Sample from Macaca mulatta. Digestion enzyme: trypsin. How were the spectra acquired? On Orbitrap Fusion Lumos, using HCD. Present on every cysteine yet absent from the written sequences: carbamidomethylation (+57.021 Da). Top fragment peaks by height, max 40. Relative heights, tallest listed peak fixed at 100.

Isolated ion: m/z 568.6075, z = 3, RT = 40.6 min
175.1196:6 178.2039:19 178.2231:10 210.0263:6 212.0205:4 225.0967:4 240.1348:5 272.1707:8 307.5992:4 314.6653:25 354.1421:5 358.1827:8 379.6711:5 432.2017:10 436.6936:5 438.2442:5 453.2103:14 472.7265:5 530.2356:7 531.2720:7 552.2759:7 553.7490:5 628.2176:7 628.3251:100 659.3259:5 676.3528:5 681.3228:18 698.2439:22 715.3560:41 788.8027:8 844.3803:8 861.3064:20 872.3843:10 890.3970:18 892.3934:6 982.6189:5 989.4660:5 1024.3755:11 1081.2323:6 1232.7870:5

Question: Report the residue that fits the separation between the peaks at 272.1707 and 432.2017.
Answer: A gap of 160.0310 fits cysteine (C) with carbamidomethylation, residue mass 160.0306.

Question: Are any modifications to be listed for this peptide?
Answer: Reportable modification: yes; oxidation on M4.

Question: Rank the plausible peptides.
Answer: EKEM(ox)LENVSPVCPR 0.99

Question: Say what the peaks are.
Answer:
  175.1196 y1
  240.1348 b2-18
  272.1707 y2
  314.6653 y5^2+
  358.1827 y6^2+
  379.6711 b6-18^2+
  432.2017 y3
  436.6936 b7-18^2+
  530.2356 b9-17^2+
  531.2720 y4
  628.3251 y5
  659.3259 y11^2+
  715.3560 y6
  872.3843 b7-18
  890.3970 b7
  989.4660 b8